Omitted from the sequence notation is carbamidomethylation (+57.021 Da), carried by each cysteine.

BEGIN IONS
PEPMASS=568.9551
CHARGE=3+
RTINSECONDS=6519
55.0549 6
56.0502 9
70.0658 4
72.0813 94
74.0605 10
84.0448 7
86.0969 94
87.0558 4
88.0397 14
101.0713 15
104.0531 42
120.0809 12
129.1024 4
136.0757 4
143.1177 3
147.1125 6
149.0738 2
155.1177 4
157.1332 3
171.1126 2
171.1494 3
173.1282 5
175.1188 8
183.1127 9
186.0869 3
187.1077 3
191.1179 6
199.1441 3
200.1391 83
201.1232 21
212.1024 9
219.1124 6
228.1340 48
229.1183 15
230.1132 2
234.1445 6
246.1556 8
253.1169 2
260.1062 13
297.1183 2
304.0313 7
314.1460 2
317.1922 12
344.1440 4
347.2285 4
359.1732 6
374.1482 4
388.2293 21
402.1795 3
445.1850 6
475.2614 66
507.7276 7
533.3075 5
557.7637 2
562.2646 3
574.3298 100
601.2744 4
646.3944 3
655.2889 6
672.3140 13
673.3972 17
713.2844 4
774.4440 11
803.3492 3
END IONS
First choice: NIMQNAMQTVVSAAAR
ID confidence: very high
Alternatives: none
PTMs: none; Share of listed intensity explained: 83%; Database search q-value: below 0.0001; Organism: Cryptococcus neoformans; Precursor neutral mass: 1703.843 Da
Peaks accounted for: 574.3298 y6, 72.0813 V immonium, 86.0969 L/I immonium, 200.1391 a2, 475.2614 y5, 228.1340 b2, 104.0531 M immonium, 201.1232 TV internal, 388.2293 y4, 673.3972 y7, 101.0713 Q immonium, 672.3140 b6, 260.1062 MQ internal, 317.1922 y3, 774.4440 y8, 74.0605 T immonium, 212.1024 QT-H2O internal, 183.1127 TV-H2O internal, 175.1188 y1, 246.1556 y2, 84.0448 Q-NH3 immonium, 445.1850 MQNA internal, 359.1732 b3, 655.2889 b6-NH3, 173.1282 TV-CO internal, 601.2744 b5, 374.1482 MQN internal, 87.0558 a1, 171.1494 VV-CO internal, 199.1441 VV internal, 187.1077 VS internal, 803.3492 b7, 186.0869 NA internal, 314.1460 QNA internal, 230.1132 QT internal

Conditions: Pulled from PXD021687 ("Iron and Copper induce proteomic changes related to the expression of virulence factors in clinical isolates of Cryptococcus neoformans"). The sample comes from Cryptococcus neoformans VNI. Sample details: strain: clinical isolate 2807 (VNI); material: cytoplasmic protein extract of yeast cells; medium: minimal medium. Cleaved with trypsin. The instrument in this experiment was Q Exactive HF.